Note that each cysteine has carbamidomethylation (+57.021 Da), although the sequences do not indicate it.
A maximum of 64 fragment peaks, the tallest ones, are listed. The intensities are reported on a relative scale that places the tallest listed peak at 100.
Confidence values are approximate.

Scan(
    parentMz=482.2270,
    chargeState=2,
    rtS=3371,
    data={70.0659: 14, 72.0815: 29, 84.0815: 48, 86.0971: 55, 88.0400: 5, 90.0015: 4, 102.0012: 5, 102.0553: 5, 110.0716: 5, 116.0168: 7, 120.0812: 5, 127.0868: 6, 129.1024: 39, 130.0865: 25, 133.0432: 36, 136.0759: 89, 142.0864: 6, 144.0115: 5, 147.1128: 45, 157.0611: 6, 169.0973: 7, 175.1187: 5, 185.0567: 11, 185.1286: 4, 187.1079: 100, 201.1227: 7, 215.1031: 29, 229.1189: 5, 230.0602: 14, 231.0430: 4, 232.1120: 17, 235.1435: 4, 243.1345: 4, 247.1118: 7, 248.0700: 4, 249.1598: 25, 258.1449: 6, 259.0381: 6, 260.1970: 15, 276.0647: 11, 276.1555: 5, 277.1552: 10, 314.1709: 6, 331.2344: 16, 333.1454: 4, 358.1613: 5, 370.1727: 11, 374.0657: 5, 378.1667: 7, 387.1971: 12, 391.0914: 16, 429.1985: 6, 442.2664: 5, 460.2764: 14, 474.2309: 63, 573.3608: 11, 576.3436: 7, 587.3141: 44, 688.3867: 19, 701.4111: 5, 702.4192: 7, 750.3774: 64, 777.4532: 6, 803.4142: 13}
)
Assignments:
147.11 y1
260.20 y2
331.23 y3
460.28 y4
573.36 y5
688.39 y6
803.41 y7
276.06 b2
391.09 b3
129.10 y1-18
130.09 y1-17
442.27 y4-18
133.04 a1
248.07 a2
314.17 internal LEA
358.16 internal DLE
429.20 internal DLEA
84.08 Imm-K-17
86.10 Imm-L/I
88.04 Imm-D
102.06 Imm-E
Suggested sequence: CDDLEALK (almost certain)
Modified residues: only the fixed ones
Formula: C39H66N10O16S
Calculated mass: 962.4379 Da
Error: +1.6 ppm
Matched intensity: 37%
Bond coverage: 7 of 7
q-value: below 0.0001
Protein match: Integrin beta-1 (Itgb1, P09055)
Stretches of unproven order: none

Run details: The sample material stems from Mus musculus. Recorded for this sample: strain: LLCsr; tumor type: lung cancer; extract: membrane-enriched fraction. The protease here was trypsin. Spectra were recorded on Q Exactive using HCD fragmentation.